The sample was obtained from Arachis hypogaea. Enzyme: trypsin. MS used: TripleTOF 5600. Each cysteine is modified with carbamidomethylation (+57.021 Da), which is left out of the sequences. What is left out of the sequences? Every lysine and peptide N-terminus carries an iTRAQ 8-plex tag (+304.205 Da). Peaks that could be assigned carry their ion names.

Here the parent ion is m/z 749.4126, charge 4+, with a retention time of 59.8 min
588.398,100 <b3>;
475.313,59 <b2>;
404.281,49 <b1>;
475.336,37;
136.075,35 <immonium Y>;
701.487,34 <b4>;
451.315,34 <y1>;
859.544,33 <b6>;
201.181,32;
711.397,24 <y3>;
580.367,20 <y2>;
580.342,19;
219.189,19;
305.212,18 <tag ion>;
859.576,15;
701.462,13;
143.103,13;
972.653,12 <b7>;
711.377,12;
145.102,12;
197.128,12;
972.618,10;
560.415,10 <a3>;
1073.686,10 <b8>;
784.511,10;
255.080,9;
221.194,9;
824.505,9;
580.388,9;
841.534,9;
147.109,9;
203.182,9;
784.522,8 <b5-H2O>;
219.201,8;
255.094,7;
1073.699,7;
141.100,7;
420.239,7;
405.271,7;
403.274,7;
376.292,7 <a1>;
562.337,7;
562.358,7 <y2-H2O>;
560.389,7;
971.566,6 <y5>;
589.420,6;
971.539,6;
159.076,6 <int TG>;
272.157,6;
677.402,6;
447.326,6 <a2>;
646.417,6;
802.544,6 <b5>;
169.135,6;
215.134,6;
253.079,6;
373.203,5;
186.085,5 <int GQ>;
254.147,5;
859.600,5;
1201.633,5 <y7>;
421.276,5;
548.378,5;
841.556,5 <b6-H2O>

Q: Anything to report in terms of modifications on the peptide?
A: No reportable modification.

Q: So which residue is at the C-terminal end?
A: That is lysine (K).

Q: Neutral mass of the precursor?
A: (m/z − 1.00728) × 4 = 2993.621 Da.

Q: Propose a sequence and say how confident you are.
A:
#1 VALITGITGQDGSYLTEFLMEK 0.99

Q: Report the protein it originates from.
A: GDP-mannose 4,6-dehydratase (Ahy_Scaffold1g106663, A0A444WR57), residues 22 to 43; number of other genes with the same peptide: 1.

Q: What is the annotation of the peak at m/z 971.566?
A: For m/z 971.566, the assignment is y5: the last 5 residues (FLMEK), charge 1+.

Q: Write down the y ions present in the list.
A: y1, y2, y3, y5 and y7.

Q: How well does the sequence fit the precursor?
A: From the calculated m/z, 749.4134, an error of -1.1 ppm follows.